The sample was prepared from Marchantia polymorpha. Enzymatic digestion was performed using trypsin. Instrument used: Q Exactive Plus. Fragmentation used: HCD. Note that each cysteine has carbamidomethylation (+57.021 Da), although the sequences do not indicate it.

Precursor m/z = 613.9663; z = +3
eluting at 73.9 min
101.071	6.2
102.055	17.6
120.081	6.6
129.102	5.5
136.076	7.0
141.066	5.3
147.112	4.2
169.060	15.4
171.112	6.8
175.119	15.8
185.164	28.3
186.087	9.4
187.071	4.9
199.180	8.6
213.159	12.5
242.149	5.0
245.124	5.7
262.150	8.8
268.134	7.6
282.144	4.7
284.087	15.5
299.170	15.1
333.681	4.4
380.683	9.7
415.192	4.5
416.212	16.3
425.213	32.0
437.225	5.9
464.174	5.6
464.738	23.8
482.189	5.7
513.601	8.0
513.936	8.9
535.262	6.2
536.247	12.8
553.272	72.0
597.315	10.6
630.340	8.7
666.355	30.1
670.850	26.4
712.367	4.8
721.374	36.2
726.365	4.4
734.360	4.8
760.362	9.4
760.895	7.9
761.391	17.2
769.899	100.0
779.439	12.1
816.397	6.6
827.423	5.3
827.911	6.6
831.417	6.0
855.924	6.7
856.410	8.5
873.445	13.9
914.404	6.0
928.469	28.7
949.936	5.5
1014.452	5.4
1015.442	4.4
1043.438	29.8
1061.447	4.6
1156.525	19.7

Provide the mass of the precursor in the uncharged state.
The neutral mass is 1838.877 Da, from (m/z − 1.00728) × 3.

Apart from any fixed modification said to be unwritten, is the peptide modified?
No, nothing to report.

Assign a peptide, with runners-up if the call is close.
EGDPTFREELIQYSR
Estimated probability: 99%

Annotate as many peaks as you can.
mz,ion
101.071,imm. Q
102.055,a1
120.081,imm. F
136.076,imm. Y
169.060,b2-H2O
175.119,y1
187.071,b2
242.149,int IQ
245.124,y2-NH3
262.150,y2
268.134,y4-H2O^2+
284.087,b3-H2O
333.681,y5^2+
415.192,int REE
425.213,y3
482.189,b5-H2O
513.601,y12^3+
513.936,y12^3+ isotope
535.262,y4-H2O
536.247,y4-NH3
553.272,y4
597.315,y9^2+
666.355,y5
670.850,y10^2+
712.367,y11-H2O^2+
721.374,y11^2+
760.362,int PTFREE
760.895,y12-H2O^2+
761.391,y12-NH3^2+
769.899,y12^2+
779.439,y6
855.924,y14^2+
914.404,b8-H2O
1043.438,b9-H2O
1061.447,b9
1156.525,b10-H2O
Likely interfering peptide: QGIPPPSMPFR [z=2] - b2 186.087, b3 299.170, y6 734.360, y7 831.417, y8 928.469